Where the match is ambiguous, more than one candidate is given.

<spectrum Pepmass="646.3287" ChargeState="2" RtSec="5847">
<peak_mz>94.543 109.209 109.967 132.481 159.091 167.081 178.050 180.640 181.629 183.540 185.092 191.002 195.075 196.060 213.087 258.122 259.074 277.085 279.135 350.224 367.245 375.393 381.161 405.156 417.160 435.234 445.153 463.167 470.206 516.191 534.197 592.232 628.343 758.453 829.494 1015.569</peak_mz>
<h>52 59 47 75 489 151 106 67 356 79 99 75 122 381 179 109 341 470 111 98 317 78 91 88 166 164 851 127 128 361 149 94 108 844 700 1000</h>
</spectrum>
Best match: EM[Oxidation]WALPIRPY
Chance of being right: 0.99
Modifications: oxidation on M2; Formula: C61H90N14O15S; Calculated mass: 1290.6431 Da; Explained intensity: 75%; Bonds covered: 5 of 9; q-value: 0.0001
Explained peaks:
y8+: 1015.569
b3-H2O+: 445.153
y6+: 758.453
y7+: 829.494
imm W: 159.091
b2+: 277.085
b4-H2O+: 516.191
b2-H2O+: 259.074
PIR internal: 367.245
b2-CH4SO+: 213.087
y3+: 435.234
b4+: 534.197
b4-CH4SO+: 470.206
b3+: 463.167
y2+: 279.135
WA internal: 258.122
y5-NH3+: 628.343
M[Oxidation]WA internal: 405.156

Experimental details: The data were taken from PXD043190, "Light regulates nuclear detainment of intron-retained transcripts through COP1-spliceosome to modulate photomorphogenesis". Sampled organism(s): Arabidopsis thaliana. Conditions of this sample: genotype: DCS1 overexpression (YFP tag); treatment: immunoprecipitation bait DCS1 (YFP tag). The digesting enzyme was trypsin. The instrument in this experiment was Orbitrap Fusion; ions were fragmented by HCD.